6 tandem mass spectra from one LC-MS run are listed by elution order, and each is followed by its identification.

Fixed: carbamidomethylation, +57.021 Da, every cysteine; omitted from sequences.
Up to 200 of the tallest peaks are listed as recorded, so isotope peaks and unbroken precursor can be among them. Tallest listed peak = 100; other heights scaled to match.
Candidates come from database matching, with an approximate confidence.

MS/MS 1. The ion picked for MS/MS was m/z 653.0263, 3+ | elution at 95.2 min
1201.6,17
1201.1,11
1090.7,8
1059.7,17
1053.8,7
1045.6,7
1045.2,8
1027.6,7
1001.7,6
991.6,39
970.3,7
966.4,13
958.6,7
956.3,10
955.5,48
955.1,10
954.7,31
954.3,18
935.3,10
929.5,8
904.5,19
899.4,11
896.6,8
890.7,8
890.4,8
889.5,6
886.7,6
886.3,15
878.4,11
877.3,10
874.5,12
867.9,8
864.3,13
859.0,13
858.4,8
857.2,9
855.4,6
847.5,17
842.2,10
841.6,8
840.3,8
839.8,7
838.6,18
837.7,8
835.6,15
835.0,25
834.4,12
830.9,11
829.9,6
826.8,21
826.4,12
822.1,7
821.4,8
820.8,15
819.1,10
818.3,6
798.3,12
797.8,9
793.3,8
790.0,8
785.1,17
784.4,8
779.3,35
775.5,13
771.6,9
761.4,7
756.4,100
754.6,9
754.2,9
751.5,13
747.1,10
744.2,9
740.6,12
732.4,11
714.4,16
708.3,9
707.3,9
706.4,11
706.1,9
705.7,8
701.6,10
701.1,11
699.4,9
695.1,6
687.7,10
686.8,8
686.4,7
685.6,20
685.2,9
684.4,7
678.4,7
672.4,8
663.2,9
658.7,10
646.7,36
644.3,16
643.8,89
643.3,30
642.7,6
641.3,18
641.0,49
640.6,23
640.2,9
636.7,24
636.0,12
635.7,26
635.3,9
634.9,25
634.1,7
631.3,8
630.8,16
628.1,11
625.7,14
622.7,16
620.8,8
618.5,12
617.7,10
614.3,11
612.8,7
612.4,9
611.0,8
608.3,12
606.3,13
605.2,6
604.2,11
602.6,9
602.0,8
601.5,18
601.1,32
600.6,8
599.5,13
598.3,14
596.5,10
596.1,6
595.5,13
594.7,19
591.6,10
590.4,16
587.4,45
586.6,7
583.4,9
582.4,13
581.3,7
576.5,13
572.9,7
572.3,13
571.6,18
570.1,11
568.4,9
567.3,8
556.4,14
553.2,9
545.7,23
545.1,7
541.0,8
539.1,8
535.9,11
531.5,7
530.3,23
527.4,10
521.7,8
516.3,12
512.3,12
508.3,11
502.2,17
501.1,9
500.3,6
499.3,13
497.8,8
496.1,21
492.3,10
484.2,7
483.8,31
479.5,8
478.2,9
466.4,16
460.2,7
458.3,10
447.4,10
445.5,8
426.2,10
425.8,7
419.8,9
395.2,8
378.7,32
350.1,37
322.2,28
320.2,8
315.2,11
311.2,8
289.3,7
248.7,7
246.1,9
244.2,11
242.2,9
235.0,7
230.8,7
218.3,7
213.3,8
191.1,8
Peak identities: 530.3 y4, 756.4 y6, 378.7 y6++, 966.4 y8, 483.8 y8++, 527.4 y9++, 929.5 y17++, 395.2 b4, 492.3 b5, 775.5 b8, 904.5 b9, 991.6 b10, 1201.6 b12, 601.1 b12++, 714.4 b14++, 779.3 b15++, 835.6 b16++, 641.0 b13-H2O++
Hits:
  VASHPIGLESPLPEELLR: 0.90
Error: -5.6 ppm | Matched intensity: 18% | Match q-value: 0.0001 | Observed mass: 1956.057 Da

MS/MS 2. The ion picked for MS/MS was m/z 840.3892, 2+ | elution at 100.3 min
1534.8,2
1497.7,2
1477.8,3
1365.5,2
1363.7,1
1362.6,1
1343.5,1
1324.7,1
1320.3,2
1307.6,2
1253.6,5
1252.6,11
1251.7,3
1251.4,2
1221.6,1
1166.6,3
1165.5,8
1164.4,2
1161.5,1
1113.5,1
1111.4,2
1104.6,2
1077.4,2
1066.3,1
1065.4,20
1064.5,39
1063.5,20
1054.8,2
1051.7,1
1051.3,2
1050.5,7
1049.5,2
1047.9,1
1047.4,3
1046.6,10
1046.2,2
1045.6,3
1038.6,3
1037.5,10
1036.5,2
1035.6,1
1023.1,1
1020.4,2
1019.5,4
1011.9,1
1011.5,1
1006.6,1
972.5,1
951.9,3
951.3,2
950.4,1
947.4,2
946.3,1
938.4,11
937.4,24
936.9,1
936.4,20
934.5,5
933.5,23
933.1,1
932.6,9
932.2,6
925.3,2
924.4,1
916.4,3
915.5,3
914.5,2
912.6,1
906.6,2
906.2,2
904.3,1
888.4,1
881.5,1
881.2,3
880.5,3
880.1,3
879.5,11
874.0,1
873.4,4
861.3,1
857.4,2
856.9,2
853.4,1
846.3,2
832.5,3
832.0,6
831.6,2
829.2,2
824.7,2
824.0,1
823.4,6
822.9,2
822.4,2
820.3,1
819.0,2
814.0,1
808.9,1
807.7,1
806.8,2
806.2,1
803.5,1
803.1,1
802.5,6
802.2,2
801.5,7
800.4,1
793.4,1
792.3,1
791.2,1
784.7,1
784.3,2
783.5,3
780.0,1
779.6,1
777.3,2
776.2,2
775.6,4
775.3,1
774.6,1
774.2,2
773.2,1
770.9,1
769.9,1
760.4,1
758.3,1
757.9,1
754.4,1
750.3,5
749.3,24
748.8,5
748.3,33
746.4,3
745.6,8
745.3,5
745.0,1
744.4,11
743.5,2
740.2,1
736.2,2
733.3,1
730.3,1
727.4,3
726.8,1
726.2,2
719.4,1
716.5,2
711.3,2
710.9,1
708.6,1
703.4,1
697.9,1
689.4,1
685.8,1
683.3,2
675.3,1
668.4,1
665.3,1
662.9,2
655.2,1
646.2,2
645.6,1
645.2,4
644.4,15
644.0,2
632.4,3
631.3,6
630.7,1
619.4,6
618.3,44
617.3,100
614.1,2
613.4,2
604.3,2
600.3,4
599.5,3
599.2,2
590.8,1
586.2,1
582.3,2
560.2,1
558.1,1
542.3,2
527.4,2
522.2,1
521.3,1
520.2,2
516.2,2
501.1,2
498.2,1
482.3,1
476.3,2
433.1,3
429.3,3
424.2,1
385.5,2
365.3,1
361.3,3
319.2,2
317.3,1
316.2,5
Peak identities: 319.2 y3, 433.1 y4, 617.3 y6, 748.3 y7, 879.5 y8, 936.4 y9, 1049.5 y10, 1251.7 y12, 316.2 b3, 429.3 b4, 631.3 b6, 744.4 b7, 801.5 b8, 932.6 b9, 1063.5 b10, 600.3 y6-NH3, 1477.8 y14-H2O, 783.5 b8-H2O, 914.5 b9-H2O, 1045.6 b10-H2O, 716.5 a7, 618.3 y6 iso1, 784.3 b8-H2O iso1
Hits:
  ALMLSDLGMMPSNDGK: 0.99
Error: -5.4 ppm | Matched intensity: 36% | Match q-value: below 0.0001 | Observed mass: 1678.764 Da

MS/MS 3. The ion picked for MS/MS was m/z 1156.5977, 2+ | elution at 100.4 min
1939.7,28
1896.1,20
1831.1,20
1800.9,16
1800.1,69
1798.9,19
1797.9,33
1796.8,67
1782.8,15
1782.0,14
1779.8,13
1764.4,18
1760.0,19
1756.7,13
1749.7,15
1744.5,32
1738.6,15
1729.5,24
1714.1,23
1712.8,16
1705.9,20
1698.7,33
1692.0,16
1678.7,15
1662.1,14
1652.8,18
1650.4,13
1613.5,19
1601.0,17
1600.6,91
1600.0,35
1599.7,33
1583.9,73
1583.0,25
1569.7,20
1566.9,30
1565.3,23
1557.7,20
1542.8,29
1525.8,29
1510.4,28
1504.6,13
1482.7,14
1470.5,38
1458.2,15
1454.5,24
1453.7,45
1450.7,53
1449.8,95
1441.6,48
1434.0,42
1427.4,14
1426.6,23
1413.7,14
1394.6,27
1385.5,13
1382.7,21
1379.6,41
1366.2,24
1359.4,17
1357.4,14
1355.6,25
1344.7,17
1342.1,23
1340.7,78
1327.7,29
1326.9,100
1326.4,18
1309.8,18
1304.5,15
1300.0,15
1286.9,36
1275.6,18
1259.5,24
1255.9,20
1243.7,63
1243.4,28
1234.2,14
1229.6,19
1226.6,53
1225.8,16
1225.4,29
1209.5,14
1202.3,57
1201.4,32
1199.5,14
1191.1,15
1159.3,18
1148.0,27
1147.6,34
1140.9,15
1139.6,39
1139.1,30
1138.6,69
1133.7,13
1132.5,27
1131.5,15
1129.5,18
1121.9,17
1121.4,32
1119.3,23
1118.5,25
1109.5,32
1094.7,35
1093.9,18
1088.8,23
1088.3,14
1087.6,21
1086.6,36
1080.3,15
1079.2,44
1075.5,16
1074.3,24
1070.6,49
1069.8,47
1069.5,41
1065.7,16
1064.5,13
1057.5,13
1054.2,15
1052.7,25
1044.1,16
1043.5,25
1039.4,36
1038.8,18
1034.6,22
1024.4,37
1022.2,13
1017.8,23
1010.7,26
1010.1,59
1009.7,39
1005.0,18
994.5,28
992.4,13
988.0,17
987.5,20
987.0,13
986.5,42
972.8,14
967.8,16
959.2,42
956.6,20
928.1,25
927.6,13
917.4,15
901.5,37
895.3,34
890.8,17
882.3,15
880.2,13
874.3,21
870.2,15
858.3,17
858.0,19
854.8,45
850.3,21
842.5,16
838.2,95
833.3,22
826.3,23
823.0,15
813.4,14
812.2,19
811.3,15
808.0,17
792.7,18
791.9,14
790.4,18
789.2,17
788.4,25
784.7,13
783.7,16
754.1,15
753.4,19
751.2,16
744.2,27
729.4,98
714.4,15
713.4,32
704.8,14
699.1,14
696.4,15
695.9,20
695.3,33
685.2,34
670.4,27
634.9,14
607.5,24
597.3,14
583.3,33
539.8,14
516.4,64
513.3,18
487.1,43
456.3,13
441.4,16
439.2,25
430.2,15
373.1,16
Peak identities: 516.4 y5, 729.4 y7, 842.5 y8, 1069.8 y10, 1225.8 y12, 1326.9 y13, 1441.6 y14, 1542.8 y15, 1600.0 y16, 1712.8 y17, 1800.1 y18, 513.3 b4, 713.4 b6, 986.5 b9, 1243.7 b12, 1583.9 b15, 1796.8 b17, 583.3 b5-NH3, 695.3 b6-H2O, 753.4 b7-NH3, 1070.6 b10-NH3, 1147.6 precursor-H2O++, 714.4 b6 iso1, 1797.9 b17 iso1, 1800.9 y18 iso1
Hits:
  HNNFSLGTDTGVNLLNVGQIAK: 0.90
Error: -4.8 ppm | Matched intensity: 20% | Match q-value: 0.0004 | Observed mass: 2311.181 Da

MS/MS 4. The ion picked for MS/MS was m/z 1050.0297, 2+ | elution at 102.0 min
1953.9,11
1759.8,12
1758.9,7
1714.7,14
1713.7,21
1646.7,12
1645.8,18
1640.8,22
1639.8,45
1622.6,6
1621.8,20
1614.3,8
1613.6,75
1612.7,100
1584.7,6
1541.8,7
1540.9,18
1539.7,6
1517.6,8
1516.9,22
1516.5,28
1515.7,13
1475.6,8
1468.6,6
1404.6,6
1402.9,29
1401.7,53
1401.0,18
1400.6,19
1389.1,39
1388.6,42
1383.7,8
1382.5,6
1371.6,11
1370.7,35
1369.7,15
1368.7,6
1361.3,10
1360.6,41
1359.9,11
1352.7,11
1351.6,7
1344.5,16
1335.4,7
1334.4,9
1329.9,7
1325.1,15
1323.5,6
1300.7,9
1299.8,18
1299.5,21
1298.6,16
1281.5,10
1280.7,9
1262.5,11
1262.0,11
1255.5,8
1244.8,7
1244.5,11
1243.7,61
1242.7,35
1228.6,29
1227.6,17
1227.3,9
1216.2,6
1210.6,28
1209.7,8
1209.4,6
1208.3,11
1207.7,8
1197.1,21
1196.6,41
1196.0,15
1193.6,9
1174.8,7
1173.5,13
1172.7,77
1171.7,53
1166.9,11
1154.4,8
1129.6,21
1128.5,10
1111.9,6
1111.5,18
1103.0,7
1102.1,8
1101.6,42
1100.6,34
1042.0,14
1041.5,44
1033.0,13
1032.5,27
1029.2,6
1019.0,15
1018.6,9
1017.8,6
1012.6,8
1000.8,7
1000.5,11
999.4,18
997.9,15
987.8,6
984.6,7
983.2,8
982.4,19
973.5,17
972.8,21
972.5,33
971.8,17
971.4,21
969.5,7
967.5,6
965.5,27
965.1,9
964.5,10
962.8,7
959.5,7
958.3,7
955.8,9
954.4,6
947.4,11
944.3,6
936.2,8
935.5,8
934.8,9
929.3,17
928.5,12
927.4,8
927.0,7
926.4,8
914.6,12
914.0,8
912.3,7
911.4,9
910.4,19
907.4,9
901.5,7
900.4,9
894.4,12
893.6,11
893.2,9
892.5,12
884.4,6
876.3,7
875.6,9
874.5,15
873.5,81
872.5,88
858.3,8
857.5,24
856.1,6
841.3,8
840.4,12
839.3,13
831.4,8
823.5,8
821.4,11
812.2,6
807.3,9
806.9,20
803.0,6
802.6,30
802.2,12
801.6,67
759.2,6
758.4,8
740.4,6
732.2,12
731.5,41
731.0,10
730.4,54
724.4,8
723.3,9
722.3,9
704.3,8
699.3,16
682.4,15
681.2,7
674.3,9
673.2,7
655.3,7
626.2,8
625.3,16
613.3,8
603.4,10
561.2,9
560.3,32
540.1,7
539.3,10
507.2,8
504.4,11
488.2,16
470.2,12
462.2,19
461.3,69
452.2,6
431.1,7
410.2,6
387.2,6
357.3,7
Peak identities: 461.3 y4, 560.3 y5, 730.4 y7, 801.6 y8, 872.5 y9, 1100.6 y11, 1171.7 y12, 1242.7 y13, 1515.7 y16, 758.4 y16++, 1758.9 y18, 965.1 y20++, 699.3 b7, 857.5 b9, 928.5 b10, 999.4 b11, 1128.5 b12, 1227.6 b13, 1298.6 b14, 1369.7 b15, 1539.7 b17, 387.2 y3-NH3, 655.3 y6-H2O, 1383.7 y15-NH3, 682.4 b7-NH3, 910.4 b10-H2O, 982.4 b11-NH3, 1111.5 b12-NH3, 1210.6 b13-NH3, 1280.7 b14-H2O, 1351.6 b15-H2O, 1352.7 b15-NH3, 1621.8 b18-NH3, 900.4 a10, 1041.5 precursor-H2O++, 462.2 y4 iso1, 561.2 y5 iso1, 1000.5 b11 iso1, 1622.6 b18-NH3 iso1
Hits:
  GLGLNEDGTAAEVAAGLVGQEK: 0.99
Error: -4.5 ppm | Matched intensity: 26% | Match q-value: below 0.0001 | Observed mass: 2098.045 Da

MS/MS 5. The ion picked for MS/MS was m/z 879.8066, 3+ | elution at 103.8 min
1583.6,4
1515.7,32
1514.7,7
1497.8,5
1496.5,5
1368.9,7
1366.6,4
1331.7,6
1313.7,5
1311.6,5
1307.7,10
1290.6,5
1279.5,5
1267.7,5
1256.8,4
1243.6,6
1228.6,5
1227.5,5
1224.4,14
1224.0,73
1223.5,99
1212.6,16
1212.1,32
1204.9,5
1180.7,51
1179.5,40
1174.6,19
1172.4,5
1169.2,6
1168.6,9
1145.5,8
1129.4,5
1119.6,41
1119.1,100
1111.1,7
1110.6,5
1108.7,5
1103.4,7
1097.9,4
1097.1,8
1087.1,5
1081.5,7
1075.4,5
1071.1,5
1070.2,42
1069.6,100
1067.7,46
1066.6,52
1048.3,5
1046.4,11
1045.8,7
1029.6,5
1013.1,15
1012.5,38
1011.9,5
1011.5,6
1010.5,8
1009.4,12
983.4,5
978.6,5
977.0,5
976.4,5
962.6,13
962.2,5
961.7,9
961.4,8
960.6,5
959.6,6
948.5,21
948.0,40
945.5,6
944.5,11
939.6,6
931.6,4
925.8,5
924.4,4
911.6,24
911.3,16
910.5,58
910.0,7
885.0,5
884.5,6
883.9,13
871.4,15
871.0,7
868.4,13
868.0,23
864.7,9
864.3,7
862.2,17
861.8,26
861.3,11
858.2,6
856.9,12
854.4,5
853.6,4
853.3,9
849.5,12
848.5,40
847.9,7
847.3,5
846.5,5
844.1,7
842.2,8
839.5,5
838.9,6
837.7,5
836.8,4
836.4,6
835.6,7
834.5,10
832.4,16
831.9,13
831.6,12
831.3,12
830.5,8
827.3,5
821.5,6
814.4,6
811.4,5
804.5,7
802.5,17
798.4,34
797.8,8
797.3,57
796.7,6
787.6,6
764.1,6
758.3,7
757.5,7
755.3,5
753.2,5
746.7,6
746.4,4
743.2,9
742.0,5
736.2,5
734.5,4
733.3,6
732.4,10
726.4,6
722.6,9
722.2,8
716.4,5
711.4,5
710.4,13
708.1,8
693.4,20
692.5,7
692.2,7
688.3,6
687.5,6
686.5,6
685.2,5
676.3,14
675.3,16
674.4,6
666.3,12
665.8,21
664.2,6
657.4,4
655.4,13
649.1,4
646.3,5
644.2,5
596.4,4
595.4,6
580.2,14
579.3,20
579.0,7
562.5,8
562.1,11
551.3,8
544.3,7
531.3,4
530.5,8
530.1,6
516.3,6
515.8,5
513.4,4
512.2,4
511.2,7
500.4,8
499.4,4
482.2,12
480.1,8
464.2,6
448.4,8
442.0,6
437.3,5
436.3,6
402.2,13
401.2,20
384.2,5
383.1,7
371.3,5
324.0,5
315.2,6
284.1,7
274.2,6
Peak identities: 516.3 y4, 686.5 y6, 665.8 y12++, 722.6 y13++, 883.9 y16++, 948.0 y17++, 1069.6 y19++, 1212.1 y22++, 842.2 y23+++, 500.4 b5, 743.2 b7, 871.4 b8, 1081.5 b10, 1307.7 b12, 831.9 b16-H2O++, 401.2 b4 or y3, 482.2 b5-H2O or y13+++, 1119.1 y20++ or b21++, 1168.6 y21++ or y10-H2O
Hits:
  LTSVVNEQPLLIGSNDRDAVDLLR: 0.99
Error: -5.8 ppm | Matched intensity: 18% | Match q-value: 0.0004 | Observed mass: 2636.398 Da

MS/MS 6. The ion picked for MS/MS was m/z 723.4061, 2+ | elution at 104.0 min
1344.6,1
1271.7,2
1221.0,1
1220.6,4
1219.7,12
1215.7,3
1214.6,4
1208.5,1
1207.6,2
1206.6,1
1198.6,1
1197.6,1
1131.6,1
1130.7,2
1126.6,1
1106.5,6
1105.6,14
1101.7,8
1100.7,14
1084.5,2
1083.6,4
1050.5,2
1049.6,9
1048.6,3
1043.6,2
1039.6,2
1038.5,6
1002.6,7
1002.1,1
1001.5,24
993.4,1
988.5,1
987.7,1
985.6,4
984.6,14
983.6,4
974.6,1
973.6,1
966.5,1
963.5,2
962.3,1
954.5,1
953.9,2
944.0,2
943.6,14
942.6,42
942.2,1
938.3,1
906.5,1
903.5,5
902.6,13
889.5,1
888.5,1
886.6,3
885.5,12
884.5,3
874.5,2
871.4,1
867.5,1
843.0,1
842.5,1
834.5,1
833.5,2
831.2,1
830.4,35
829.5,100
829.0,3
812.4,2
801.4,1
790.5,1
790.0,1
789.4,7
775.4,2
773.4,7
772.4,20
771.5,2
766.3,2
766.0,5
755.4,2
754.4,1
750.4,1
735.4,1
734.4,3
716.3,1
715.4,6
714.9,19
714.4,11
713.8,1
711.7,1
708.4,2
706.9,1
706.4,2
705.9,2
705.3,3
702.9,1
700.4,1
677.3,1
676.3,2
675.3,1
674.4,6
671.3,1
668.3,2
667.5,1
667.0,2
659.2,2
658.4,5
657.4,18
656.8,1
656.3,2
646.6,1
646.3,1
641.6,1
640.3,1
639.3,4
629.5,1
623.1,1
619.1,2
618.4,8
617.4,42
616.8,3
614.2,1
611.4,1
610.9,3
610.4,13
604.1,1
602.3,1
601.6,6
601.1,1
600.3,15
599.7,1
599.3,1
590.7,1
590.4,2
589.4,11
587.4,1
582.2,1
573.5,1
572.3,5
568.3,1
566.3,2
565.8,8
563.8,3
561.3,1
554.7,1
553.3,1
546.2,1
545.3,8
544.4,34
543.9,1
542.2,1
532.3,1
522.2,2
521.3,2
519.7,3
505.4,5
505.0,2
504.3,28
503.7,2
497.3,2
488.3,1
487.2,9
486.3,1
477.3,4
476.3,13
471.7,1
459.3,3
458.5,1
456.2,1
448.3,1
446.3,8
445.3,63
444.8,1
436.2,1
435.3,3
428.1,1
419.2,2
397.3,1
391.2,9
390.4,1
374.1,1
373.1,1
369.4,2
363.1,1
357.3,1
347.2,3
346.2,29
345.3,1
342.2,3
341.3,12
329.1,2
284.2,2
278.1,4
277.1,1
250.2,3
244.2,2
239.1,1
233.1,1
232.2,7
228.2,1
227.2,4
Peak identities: 232.2 y2, 346.2 y3, 445.3 y4, 544.4 y5, 772.4 y7, 829.5 y8, 942.6 y9, 1105.6 y10, 1219.7 y11, 610.4 y11++, 227.2 b2, 341.3 b3, 504.3 b4, 617.4 b5, 674.4 b6, 789.4 b7, 902.6 b8, 1001.5 b9, 1100.7 b10, 1214.6 b11, 812.4 y8-NH3, 487.2 b4-NH3, 600.3 b5-NH3, 771.5 b7-H2O, 884.5 b8-H2O, 885.5 b8-NH3, 983.6 b9-H2O, 984.6 b9-NH3, 1083.6 b10-NH3, 476.3 a4, 589.4 a5, 657.4 y6 or b6-NH3, 714.4 precursor-H2O++, 446.3 y4 iso1, 488.3 b4-NH3 iso1, 545.3 y5 iso1, 601.1 b5-NH3 iso1, 618.4 b5 iso1, 675.3 b6 iso1, 773.4 y7 iso1, 830.4 y8 iso1, 886.6 b8-NH3 iso1, 903.5 b8 iso1, 943.6 y9 iso1, 985.6 b9-NH3 iso1, 1084.5 b10-NH3 iso1, 1101.7 b10 iso1, 1106.5 y10 iso1, 1215.7 b11 iso1, 1220.6 y11 iso1
Hits:
  LLNYLGDLVVNGR: 0.99
Error: -4.3 ppm | Matched intensity: 71% | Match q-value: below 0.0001 | Observed mass: 1444.798 Da

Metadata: This sample is of Prymnesium parvum origin. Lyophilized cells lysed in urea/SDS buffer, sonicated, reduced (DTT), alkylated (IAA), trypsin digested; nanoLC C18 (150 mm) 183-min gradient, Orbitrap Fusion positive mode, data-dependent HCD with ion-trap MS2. Sample conditions: strain: 12B1; material: lyophilized cell pellet; extract: tryptic peptides (urea/SDS lysate). Proteins were subjected to digestion with trypsin. Instrument: Orbitrap Fusion, CID. Fragment tolerance: 0.5 m/z.